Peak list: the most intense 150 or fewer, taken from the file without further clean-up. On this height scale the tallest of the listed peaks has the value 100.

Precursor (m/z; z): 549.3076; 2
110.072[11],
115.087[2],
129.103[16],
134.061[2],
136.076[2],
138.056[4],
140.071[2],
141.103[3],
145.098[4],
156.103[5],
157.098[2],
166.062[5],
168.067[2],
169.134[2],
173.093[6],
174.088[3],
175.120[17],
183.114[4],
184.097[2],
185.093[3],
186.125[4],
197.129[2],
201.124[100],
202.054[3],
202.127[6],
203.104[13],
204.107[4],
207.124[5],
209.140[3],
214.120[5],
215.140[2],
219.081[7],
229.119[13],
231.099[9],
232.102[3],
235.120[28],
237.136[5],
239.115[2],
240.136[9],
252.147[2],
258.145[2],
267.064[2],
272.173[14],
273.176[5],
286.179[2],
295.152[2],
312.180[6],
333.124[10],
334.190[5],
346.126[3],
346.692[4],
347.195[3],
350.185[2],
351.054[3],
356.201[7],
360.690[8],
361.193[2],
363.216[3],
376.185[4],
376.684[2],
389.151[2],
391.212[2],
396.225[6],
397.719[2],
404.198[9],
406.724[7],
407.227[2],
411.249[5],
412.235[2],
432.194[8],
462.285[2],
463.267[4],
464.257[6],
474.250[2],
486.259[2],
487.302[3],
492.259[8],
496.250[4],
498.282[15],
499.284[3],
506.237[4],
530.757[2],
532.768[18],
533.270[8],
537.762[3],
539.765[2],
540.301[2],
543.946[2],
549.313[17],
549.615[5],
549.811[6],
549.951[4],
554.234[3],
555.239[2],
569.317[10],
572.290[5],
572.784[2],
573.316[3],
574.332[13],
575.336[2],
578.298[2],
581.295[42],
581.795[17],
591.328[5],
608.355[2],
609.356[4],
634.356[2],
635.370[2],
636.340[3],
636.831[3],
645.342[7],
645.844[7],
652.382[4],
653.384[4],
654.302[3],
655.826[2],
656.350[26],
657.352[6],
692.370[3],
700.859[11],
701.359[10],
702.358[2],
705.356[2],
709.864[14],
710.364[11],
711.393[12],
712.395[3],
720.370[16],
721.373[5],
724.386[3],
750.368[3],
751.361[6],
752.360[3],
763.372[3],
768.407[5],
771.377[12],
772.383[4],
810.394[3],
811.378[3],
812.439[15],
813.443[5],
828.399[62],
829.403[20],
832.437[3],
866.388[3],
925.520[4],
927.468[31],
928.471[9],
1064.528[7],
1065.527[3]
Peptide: TAITHSALQR - 90%
PTMs: none | Elemental formula: C46H80N16O15 | Monoisotopic mass: 1096.5989 Da | Cleavages seen: 6 of 9 | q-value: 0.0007 | Protein match: DNA-directed RNA polymerase I subunit RPA1 (RpI1, P91875) | Residues: 193-202 | Taxon: Drosophila melanogaster | Observed mass: 1096.601 Da
Fragment matches: 110.072 (immonium H); 145.098 (a2); 173.093 (b2); 175.120 (y1); 286.179 (b3); 356.201 (y6²⁺); 397.719 (y7-H2O²⁺); 406.724 (y7²⁺); 407.227 (y7²⁺ 13C); 463.267 (y8²⁺); 487.302 (y4); 540.301 (parent-H2O²⁺); 549.313 (parent²⁺); 549.811 (parent²⁺ 13C); 574.332 (y5); 575.336 (y5 13C); 711.393 (y6); 712.395 (y6 13C); 812.439 (y7); 813.443 (y7 13C); 925.520 (y8)
Likely also present: DIEKPHVGDSASVHR (3+, m/z 549.61): 229.119 (b2); 312.180 (y2); 411.249 (y3); 486.259 (b4); 498.282 (y4); 569.317 (y5); 656.350 (y6); 720.370 (b6); 771.377 (y7); 828.399 (y8); 927.468 (y9); 1064.528 (y10)

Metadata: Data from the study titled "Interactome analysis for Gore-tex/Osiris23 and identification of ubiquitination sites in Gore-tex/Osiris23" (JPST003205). The sample material stems from Drosophila melanogaster. Sample details: strain: Schneider 2 (S2) cells; material: cultured cells; medium: Sf-900II serum-free medium. The sample was digested using trypsin.